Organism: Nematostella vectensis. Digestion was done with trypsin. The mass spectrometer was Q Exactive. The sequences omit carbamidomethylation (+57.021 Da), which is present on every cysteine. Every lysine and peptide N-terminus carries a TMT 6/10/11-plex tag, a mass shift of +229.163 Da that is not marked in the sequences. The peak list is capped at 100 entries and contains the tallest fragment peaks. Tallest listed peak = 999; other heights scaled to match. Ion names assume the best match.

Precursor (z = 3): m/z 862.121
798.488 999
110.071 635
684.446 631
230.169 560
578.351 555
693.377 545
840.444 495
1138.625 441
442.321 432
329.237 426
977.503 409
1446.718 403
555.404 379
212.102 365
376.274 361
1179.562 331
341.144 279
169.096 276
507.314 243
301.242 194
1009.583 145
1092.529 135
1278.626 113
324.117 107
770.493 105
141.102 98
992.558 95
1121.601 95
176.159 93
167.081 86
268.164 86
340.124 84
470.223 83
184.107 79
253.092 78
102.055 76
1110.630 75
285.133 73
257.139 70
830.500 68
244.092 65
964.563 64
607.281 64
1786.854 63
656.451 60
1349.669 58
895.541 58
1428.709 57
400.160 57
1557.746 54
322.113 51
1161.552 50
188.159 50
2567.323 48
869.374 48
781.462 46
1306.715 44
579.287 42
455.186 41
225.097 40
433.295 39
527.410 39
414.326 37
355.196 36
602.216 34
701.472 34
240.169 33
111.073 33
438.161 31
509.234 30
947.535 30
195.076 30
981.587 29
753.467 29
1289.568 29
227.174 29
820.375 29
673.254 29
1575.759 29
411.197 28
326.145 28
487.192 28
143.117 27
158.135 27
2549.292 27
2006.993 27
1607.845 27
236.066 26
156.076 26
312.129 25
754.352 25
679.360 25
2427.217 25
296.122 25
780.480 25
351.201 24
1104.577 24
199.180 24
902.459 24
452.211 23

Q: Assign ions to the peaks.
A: 798.49 [b(5)], 110.07 [immonium H], 684.45 [b(4)], 230.17 [whole tag], 578.35 [y(3)], 693.38 [y(4)], 840.44 [y(5)], 1138.63 [b(8)], 442.32 [b(2)], 329.24 [b(1)], 977.50 [y(6)], 1446.72 [y(11)], 555.40 [b(3)], 212.10 [int(NP)], 376.27 [y(1)], 1179.56 [y(8)], 341.14 [int(ENP)], 169.10 [int(PA)], 507.31 [y(2)], 301.24 [a(1)], 1009.58 [b(7)], 1092.53 [y(7)], 1278.63 [y(9)], 770.49 [a(5)], 141.10 [int(PA-CO)], 992.56 [b(7)-NH3], 1121.60 [b(8)-NH3], 268.16 [int(PAV)], 340.12 [int(SDH)], 470.22 [int(PAVSD)], 184.11 [int(NP-CO)], 253.09 [int(DH)], 102.06 [immonium E], 1110.63 [a(8)], 285.13 [int(HF)], 257.14 [int(HF-CO)], 244.09 [int(EN)], 607.28 [int(PAVSDH)], 1786.85 [y(14)], 656.45 [a(4)], 1349.67 [y(10)], 895.54 [b(6)], 1428.71 [y(11)-H2O], 400.16 [int(DHF)], 1557.75 [y(12)-H2O], 322.11 [int(SDH-H2O)], 1161.55 [y(8)-H2O], 781.46 [b(5)-NH3], 1306.72 [b(10)], 455.19 [int(ENPN)], 225.10 [int(DH-CO)], 527.41 [a(3)], 414.33 [a(2)], 355.20 [int(PAVS)], 111.07 [immonium H isotope], 509.23 [int(PNEPA)], 981.59 [a(7)], 227.17 [int(LL)], 1575.76 [y(12)], 326.15 [int(NPN)], 487.19 [int(SDHF)], 2006.99 [b(16)], 1607.85 [b(13)], 780.48 [b(5)-H2O], 199.18 [int(LL-CO)]

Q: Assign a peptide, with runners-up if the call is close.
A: VLLENPNEPAVSDHFDAMK, probability 0.99

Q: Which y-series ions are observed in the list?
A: y1, y2, y3, y4, y5, y6, y7, y8, y9, y10, y11, y12 and y14.

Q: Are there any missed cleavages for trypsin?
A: Missed sites: 0.